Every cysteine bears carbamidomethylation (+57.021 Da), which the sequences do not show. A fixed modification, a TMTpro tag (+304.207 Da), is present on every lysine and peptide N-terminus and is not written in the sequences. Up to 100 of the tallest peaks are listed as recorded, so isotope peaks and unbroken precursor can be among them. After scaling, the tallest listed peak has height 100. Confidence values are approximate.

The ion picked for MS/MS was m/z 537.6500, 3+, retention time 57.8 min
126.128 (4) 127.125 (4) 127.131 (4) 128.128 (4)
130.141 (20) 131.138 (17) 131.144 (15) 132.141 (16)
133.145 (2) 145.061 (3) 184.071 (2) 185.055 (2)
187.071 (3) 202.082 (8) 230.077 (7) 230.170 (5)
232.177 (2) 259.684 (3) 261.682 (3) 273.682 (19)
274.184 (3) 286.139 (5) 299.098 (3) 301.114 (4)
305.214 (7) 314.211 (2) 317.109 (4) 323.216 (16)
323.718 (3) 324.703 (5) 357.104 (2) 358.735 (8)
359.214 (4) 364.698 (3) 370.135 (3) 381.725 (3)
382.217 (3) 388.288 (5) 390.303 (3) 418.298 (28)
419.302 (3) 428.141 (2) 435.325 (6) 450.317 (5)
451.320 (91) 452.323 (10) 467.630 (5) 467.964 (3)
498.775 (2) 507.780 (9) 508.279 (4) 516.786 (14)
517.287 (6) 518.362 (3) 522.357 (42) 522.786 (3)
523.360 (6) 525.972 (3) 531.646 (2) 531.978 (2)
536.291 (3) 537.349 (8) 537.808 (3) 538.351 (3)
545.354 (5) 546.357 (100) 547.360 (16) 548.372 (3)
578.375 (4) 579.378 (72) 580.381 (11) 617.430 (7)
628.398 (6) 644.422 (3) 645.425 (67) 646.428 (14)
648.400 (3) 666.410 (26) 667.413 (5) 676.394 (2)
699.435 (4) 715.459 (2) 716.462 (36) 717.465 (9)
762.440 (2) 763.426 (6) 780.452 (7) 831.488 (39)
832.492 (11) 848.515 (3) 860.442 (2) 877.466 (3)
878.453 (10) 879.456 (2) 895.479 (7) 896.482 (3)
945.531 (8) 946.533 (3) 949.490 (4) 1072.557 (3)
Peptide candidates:
1) VLQEGNSQK (confidence 0.95)
Mods: only the fixed ones
Calculated monoisotopic mass: 1609.9285 Da
Mass error: -0.2 ppm
Intensity explained: 52%
Taxon: Homo sapiens
Observed mass: 1609.928 Da
Termini: one end was not made by the enzyme
Matched peaks: 126.13: reporter; 127.13: reporter; 127.13: reporter; 128.13: reporter; 130.14: reporter; 131.14: reporter; 131.14: reporter; 132.14: reporter; 133.15: reporter; 184.07: int. NS-H2O; 187.07: int. EG; 202.08: int. NS; 301.11: int. EGN; 305.21: cleaved tag; 324.70: y3-H2O++; 381.73: y4-H2O++; 382.22: y4-NH3++; 451.32: y1; 452.32: y1 isotope; 531.65: precursor-H2O+++; 531.98: precursor-H2O+++ isotope; 579.38: y2; 580.38: y2 isotope; 617.43: a3; 628.40: b3-NH3; 645.43: b3; 646.43: b3 isotope; 648.40: y3-H2O; 666.41: y3; 667.41: y3 isotope; 762.44: y4-H2O; 763.43: y4-NH3; 780.45: y4; 831.49: b5; 832.49: b5 isotope; 945.53: b6; 946.53: b6 isotope; 949.49: y6-NH3

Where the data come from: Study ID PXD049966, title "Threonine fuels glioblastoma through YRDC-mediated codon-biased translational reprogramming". Material from Homo sapiens was analysed. Protein cleavage by trypsin. Mass spectrometer Orbitrap Fusion Lumos, fragmentation HCD.